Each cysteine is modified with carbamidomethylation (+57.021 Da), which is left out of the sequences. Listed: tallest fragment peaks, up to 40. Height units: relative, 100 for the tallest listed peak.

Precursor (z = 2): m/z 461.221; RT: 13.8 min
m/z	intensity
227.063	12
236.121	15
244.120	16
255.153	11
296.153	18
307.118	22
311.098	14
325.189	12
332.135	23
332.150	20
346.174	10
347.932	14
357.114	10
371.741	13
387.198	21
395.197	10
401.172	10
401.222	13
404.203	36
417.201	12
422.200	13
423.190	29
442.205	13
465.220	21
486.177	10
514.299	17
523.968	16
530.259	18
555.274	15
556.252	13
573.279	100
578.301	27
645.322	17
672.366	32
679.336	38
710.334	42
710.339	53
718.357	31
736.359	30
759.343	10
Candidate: NPHWPDR
Reliability: very strong
Next best: none
Mods: none; Molecular formula: C41H56N14O11; Monoisotopic mass: 920.4253 Da; Explained intensity: 32%; Source protein: Transketolase (tkt, Q57BF3); Protein positions: 54-60; Taxon: Brucella abortus; Order not shown by the fragments: P5-R7
Explained peaks:
227.063	12	?
236.121	15	?
244.120	16	?
255.153	11	?
296.153	18	?
307.118	22	?
311.098	14	?
325.189	12	?
332.135	23	b3-17
332.150	20	?
346.174	10	?
347.932	14	?
357.114	10	?
371.741	13	?
387.198	21	y3
395.197	10	y6-18(2+)
401.172	10	?
401.222	13	?
404.203	36	y6(2+)
417.201	12	?
422.200	13	?
423.190	29	?
442.205	13	?
465.220	21	?
486.177	10	?
514.299	17	?
523.968	16	?
530.259	18	?
555.274	15	y4-18
556.252	13	y4-17
573.279	100	y4
578.301	27	?
645.322	17	?
672.366	32	?
679.336	38	?
710.334	42	?
710.339	53	y5
718.357	31	?
736.359	30	?
759.343	10	?

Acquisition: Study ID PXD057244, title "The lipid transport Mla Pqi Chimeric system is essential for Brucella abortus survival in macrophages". The biological source of the sample is Brucella abortus. Sample details: material: cell lysate; extract: Strep-tag affinity pull-down of MpcA (MagStrep XT beads). Digestion protease: trypsin. The instrument in this experiment was timsTOF Pro.